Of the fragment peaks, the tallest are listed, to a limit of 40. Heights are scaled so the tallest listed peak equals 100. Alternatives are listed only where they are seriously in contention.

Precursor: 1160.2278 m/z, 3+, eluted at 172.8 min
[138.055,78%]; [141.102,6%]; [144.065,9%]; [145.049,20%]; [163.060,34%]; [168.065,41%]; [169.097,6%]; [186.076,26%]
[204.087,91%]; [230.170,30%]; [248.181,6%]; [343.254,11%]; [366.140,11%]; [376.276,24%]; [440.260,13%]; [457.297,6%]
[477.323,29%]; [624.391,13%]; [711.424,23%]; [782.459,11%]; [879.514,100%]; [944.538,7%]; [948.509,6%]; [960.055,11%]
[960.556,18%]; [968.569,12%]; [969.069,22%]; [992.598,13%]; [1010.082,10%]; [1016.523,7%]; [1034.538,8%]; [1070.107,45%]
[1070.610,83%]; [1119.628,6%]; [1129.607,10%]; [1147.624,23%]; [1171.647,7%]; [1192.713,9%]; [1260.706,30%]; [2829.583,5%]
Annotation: 376.28 [y1 +K[TMT6plex]], 477.32 [y2 +T], 624.39 [y3 +F], 711.42 [y4 +S], 782.46 [y5 +A], 879.51 [y6 +P], 440.26 [y6²⁺], 992.60 [y7 +L], 1192.71 [y9 +SL], 343.25 [b1 +[TMT6plex]-L], 457.30 [b2 +N], 944.54 [b6], 138.06 [HexNAc fragment], 144.07 [HexNAc fragment], 168.07 [HexNAc-2H2O], 186.08 [HexNAc-H2O], 204.09 [HexNAc], 366.14 [HexHexNAc], 968.57 [Y0²⁺], 1070.11 [Y1²⁺], 1171.65 [Y2²⁺], 141.10 [int PA-CO], 169.10 [int PA], 230.17 [cleaved tag], 969.07 [Y0²⁺ M+1], 1070.61 [Y1²⁺ M+1]
Suggested sequence: [TMT6plex]-LN[Glycan:HexNAc2Hex7]WTSLLPASFTK[TMT6plex] via the M+2 peak, 0.90
Modified residues: a TMT 6/10/11-plex tag on the N-terminus, an N-glycan of composition HexNAc2Hex7 on N2 and a TMT 6/10/11-plex tag on K13; Bonds covered: 10 of 12; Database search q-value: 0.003; Observed mass: 3477.662 Da (M+2 peak); Order taken from the database: W3-T4, S5-L6

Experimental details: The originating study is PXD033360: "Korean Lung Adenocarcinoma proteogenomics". The sample derives from Homo sapiens. The sample: material: lung tissue; clinical group: never-smoker lung adenocarcinoma without EGFR or ALK alteration; extract: tryptic peptides, high-pH reversed-phase fraction, global proteome; fraction: 4. Protease: trypsin. Run on Q Exactive, fragmented with HCD.